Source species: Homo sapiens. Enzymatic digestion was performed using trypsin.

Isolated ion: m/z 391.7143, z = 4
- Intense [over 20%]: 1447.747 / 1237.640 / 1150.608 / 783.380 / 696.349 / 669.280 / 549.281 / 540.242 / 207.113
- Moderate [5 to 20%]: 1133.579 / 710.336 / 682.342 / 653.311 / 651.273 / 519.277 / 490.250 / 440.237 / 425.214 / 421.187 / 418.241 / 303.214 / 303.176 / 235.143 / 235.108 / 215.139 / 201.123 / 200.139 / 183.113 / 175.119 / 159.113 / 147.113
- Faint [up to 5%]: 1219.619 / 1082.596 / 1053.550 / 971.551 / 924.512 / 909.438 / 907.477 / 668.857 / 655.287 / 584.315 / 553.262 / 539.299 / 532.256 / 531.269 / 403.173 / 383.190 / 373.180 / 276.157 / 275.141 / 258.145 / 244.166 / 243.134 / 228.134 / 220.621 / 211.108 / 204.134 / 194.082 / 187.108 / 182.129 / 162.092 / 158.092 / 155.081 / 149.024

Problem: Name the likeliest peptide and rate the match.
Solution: {"VQVSPERTQVHAGR": "99%"}

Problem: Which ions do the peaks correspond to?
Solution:
mz,ion
158.09,y1-NH3
175.12,y1
200.14,a2
211.11,b2-NH3
220.62,y4++
228.13,b2
303.18,y3
440.24,y4
539.30,y5
668.86,y12++
924.51,y8
1053.55,y9
1133.58,y10-NH3
1150.61,y10
1219.62,y11-H2O
1237.64,y11
1447.75,y13-NH3